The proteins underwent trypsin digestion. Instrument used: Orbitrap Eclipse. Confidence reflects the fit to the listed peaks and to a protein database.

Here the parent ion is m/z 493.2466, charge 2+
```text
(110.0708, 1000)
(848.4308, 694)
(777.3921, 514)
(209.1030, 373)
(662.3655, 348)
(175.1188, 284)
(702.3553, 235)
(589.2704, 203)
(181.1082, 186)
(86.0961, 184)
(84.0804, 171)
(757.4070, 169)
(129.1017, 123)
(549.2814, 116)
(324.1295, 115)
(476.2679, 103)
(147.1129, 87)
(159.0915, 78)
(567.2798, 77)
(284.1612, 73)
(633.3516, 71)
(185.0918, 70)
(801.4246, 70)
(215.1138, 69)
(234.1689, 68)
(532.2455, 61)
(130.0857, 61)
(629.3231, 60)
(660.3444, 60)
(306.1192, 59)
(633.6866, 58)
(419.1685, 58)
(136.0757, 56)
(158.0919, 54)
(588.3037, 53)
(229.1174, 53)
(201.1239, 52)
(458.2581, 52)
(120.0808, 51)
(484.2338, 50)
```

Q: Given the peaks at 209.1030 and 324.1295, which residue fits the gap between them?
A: gap=115.0265; residue=aspartate (D); residue mass=115.0269

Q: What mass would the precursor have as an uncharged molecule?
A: Result 984.479 Da; calc: (m/z − 1.00728) × 2.

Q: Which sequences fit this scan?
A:
1. HADILTC[Carbamidomethyl]R | 0.99

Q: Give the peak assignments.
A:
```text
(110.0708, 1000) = H immonium
(848.4308, 694) = y7
(777.3921, 514) = y6
(209.1030, 373) = b2
(662.3655, 348) = y5
(175.1188, 284) = y1
(702.3553, 235) = unknown
(589.2704, 203) = unknown
(181.1082, 186) = a2
(86.0961, 184) = L/I immonium
(84.0804, 171) = unknown
(757.4070, 169) = unknown
(129.1017, 123) = unknown
(549.2814, 116) = y4
(324.1295, 115) = b3
(476.2679, 103) = unknown
(147.1129, 87) = unknown
(159.0915, 78) = unknown
(567.2798, 77) = unknown
(284.1612, 73) = unknown
(633.3516, 71) = unknown
(185.0918, 70) = unknown
(801.4246, 70) = unknown
(215.1138, 69) = unknown
(234.1689, 68) = unknown
(532.2455, 61) = unknown
(130.0857, 61) = unknown
(629.3231, 60) = unknown
(660.3444, 60) = unknown
(306.1192, 59) = b3-H2O
(633.6866, 58) = unknown
(419.1685, 58) = y3-NH3
(136.0757, 56) = unknown
(158.0919, 54) = y1-NH3
(588.3037, 53) = unknown
(229.1174, 53) = DI internal
(201.1239, 52) = DI-CO internal
(458.2581, 52) = unknown
(120.0808, 51) = unknown
(484.2338, 50) = unknown
```

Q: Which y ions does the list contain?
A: y1, y4, y5, y6 and y7.

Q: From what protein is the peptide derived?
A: AAA family protein (TGME49_211690, S8GHS9), residues 833 to 840.